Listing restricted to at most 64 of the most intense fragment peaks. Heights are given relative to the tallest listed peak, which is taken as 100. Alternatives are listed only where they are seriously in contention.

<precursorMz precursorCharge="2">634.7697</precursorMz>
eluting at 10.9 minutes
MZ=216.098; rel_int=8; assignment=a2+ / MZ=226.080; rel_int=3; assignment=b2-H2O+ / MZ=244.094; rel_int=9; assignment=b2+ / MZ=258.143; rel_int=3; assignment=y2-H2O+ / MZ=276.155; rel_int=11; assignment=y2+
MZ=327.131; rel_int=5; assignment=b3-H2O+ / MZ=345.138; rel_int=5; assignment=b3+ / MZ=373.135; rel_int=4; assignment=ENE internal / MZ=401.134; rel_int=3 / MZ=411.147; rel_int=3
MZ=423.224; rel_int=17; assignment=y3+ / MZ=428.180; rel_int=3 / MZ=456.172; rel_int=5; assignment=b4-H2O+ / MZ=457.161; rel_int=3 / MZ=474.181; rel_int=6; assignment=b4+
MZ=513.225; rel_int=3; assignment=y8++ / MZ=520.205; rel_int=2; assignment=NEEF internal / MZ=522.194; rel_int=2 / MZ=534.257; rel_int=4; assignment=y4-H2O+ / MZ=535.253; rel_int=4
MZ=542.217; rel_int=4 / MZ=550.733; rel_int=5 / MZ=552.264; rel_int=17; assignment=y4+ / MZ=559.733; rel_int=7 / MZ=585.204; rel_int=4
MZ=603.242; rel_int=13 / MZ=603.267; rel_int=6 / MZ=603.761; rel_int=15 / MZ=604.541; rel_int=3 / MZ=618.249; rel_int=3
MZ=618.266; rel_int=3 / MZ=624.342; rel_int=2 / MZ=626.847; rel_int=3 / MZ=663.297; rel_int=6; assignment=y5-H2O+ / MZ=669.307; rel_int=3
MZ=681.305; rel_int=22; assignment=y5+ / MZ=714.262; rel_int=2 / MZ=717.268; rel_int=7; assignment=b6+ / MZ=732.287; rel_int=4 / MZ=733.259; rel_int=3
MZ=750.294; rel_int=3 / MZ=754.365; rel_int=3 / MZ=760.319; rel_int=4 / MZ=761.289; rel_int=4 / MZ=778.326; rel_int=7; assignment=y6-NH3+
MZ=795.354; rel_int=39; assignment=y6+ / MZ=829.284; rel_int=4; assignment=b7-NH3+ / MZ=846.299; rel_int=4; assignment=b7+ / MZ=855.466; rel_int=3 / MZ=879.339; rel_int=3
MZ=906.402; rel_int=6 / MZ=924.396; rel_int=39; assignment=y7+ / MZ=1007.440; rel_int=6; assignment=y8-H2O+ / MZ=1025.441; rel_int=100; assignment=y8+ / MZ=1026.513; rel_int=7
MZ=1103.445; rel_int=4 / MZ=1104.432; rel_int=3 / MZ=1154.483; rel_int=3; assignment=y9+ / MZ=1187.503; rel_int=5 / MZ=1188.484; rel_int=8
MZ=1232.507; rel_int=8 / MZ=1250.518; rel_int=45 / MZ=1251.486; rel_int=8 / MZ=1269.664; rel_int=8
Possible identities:
- (cam)-GETENEEFEK 80%
- GE(cam)TENEEFEK 5%
From protein: Caldesmon 1 (Cald1, E9QA15)
Protein positions: 520-529

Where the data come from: The sample analysed here came from Mus musculus. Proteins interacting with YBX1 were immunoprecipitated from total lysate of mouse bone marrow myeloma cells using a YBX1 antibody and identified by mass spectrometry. For digestion, trypsin was used. Instrument and fragmentation method: Q Exactive HF, CID.